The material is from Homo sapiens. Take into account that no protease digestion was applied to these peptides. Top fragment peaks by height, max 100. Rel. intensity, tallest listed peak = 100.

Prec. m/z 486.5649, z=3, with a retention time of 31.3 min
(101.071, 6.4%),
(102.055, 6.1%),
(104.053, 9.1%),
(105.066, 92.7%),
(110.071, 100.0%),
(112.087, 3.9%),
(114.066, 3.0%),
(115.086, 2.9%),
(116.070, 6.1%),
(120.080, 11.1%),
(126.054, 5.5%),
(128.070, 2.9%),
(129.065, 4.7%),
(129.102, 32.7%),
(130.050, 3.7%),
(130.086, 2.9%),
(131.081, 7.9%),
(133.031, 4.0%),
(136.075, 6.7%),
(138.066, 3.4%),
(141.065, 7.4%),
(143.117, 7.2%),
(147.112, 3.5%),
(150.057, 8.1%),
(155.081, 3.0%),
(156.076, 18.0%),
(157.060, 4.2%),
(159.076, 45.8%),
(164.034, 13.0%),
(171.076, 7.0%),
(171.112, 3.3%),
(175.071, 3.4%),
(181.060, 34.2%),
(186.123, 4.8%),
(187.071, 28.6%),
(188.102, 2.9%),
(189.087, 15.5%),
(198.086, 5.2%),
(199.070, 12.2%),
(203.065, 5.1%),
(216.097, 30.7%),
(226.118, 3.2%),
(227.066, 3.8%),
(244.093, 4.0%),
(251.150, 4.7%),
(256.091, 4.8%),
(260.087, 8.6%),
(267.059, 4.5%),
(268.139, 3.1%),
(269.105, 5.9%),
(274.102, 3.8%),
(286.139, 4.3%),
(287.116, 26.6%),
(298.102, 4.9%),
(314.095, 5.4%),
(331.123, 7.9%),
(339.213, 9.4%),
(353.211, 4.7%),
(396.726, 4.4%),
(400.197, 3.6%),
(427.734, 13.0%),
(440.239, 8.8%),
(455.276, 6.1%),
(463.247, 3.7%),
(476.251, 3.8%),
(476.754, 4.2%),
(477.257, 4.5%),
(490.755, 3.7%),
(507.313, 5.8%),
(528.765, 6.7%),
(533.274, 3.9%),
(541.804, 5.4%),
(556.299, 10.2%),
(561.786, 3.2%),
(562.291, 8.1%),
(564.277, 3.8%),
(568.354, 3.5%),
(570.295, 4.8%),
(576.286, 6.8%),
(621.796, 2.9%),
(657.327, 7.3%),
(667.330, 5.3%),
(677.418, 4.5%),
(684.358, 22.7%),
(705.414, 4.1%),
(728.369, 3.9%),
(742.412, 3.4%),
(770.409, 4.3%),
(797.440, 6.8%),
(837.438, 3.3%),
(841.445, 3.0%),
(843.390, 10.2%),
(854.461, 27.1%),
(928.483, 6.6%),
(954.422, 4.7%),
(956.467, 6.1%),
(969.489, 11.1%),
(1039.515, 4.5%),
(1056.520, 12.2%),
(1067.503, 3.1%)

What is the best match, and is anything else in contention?
SQDASDGLQRLHM (0.99)

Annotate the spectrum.
immonium Q	101.07
immonium M	104.05
immonium H	110.07
immonium R-NH3	112.09
y1	150.06
a2	188.10
b2-H2O	198.09
b2-NH3	199.07
b2	216.10
DAS-H2O internal	256.09
SDG internal	260.09
y2-H2O	269.11
DAS internal	274.10
DGL internal	286.14
y2	287.12
b3-NH3	314.10
b3	331.12
y3	400.20
y7^2+	427.73
y9^2+	528.77
y4	556.30
y10^2+	564.28
y11^2+	621.80
y5-NH3	667.33
y5	684.36
y6	797.44
y7-NH3	837.44
y7	854.46
y8	969.49
y9	1056.52

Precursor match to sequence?
The expected m/z is 486.5649, making the error 0.0 ppm.

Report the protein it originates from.
Endothelial protein C receptor (PROCR, Q9UNN8), residues 18 to 30.